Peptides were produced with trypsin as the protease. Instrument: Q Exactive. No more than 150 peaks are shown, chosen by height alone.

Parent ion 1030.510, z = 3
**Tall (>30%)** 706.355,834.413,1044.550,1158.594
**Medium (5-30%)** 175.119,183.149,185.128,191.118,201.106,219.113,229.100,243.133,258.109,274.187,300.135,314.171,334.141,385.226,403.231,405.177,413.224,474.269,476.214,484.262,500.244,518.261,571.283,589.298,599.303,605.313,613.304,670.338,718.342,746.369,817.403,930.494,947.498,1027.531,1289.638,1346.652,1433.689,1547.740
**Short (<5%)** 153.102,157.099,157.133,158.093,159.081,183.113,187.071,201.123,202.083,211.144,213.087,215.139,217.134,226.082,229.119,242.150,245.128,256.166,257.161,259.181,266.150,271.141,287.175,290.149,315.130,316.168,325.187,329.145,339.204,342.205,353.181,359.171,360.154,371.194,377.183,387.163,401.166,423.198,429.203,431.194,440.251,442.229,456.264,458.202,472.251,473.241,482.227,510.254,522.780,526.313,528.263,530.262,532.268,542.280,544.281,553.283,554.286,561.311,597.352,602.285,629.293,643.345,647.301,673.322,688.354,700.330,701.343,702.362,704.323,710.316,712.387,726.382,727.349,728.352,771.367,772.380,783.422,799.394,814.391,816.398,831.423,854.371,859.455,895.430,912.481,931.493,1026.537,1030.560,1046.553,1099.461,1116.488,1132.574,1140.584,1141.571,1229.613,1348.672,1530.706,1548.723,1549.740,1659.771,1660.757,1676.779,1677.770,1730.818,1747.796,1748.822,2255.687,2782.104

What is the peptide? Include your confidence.
AFADALEVIPMALAENSGMNPIQTMAEVR, confident

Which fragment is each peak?
157.133 = internal-AL-CO, 158.093 = y1-NH3, 175.119 = y1, 183.149 = internal-IP-CO, 185.128 = internal-AL, 187.071 = internal-AD, 191.118 = a2, 201.106 = b2-H2O, 201.123 = internal-EV-CO, 202.083 = internal-NS, 211.144 = internal-IP, 215.139 = internal-LE-CO, 219.113 = b2, 229.100 = internal-PM, 229.119 = internal-EV, 242.150 = internal-IQ, 243.133 = internal-LE, 256.166 = internal-ALA, 257.161 = y2-NH3, 258.109 = internal-ADA, 274.187 = y2, 290.149 = b3, 300.135 = internal-PMA, 314.171 = internal-ALE, 315.130 = internal-AEN, 316.168 = internal-MAL, 325.187 = internal-NPI, 334.141 = internal-FAD, 339.204 = internal-PIQ, 342.205 = internal-LEV, 371.194 = internal-ADAL, 377.183 = a4, 385.226 = y3-H2O, 387.163 = b4-H2O, 403.231 = y3, 405.177 = b4, 413.224 = internal-IPMA, 431.194 = internal-MAEV, 440.251 = internal-PIQT, 458.202 = b5-H2O, 474.269 = y4, 476.214 = b5, 484.262 = internal-PMALA, 522.780 = y9++, 571.283 = b6-H2O, 589.298 = b6, 605.313 = y5, 613.304 = internal-PMALAE, 688.354 = y6-H2O, 700.330 = b7-H2O, 706.355 = y6, 718.342 = b7, 799.394 = b8-H2O, 816.398 = y7-H2O, 817.403 = b8, 834.413 = y7, 912.481 = b9-H2O, 930.494 = b9, 931.493 = b9 M+1, 947.498 = y8, 1026.537 = y9-H2O, 1044.550 = y9, 1140.584 = b11-H2O, 1141.571 = y10-NH3, 1158.594 = b11, 1229.613 = b12, 1289.638 = y11, 1346.652 = y12, 1433.689 = y13, 1530.706 = y14-NH3, 1547.740 = y14, 1676.779 = y15, 1677.770 = y15 M+1, 1747.796 = y16

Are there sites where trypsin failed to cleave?
None were missed.

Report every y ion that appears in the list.
y1, y2, y3, y4, y5, y6, y7, y8, y9, y11, y12, y13, y14, y15 and y16.

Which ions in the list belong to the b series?
b2, b3, b4, b5, b6, b7, b8, b9, b11 and b12.